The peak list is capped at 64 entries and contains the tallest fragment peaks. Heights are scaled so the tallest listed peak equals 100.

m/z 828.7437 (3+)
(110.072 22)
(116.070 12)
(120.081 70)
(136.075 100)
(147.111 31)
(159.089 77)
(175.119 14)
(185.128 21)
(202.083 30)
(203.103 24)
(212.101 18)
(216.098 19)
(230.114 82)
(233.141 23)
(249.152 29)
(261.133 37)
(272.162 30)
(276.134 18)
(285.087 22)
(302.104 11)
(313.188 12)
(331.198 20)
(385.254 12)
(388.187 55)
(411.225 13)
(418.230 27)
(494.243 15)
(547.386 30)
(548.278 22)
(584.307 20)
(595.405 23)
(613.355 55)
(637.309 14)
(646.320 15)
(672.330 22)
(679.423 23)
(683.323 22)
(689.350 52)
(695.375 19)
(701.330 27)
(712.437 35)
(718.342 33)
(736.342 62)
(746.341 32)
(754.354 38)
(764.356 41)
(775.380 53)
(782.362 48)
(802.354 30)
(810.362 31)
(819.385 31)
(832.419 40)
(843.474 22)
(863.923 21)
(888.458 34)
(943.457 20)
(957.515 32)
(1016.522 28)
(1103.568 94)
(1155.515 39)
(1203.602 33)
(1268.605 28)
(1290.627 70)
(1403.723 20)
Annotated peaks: 147.111 y1 +K | 331.198 y3 +PS | 418.230 y4 +S | 775.380 y7 +EEV | 888.458 y8 +I | 1016.522 y9 +Q | 1103.568 y10 +S | 1155.515 b10 | 1268.605 b11 +L | 313.188 y3-H2O | 136.075 Y immonium
Ranked matches:
#1 LLYGPSYDMDLISQIEEVSPSK [90%]
Molecular formula: C111H174N24O38S; Calculated monoisotopic mass: 2483.2142 Da; Bond coverage: 9 of 21; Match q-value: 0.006; Measured neutral mass: 2483.209 Da

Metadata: The proteins underwent trypsin digestion.